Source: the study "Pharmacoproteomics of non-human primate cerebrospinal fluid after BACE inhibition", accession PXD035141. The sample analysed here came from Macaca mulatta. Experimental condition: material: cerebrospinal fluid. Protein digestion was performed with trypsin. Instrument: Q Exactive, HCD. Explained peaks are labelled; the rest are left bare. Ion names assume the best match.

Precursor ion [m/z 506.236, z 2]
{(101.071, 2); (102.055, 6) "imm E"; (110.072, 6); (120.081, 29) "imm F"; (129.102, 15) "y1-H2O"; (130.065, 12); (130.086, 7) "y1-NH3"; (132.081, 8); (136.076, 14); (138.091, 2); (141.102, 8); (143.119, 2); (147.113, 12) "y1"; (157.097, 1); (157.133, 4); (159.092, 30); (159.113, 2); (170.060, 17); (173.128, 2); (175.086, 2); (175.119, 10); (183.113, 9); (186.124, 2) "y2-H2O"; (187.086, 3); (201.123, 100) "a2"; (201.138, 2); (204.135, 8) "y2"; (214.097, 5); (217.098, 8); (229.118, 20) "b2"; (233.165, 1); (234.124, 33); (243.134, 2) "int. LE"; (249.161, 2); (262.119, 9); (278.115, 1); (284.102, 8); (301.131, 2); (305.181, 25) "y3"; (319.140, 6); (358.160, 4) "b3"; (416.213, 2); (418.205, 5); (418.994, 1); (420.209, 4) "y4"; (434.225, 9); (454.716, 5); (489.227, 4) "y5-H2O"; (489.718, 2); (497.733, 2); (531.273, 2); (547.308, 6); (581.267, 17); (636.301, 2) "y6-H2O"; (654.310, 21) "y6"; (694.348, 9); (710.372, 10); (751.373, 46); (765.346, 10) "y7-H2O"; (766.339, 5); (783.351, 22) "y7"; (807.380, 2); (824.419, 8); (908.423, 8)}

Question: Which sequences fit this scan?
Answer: DLEFSDTGK
How sure: near certain, 99%
Alternative assignments: none found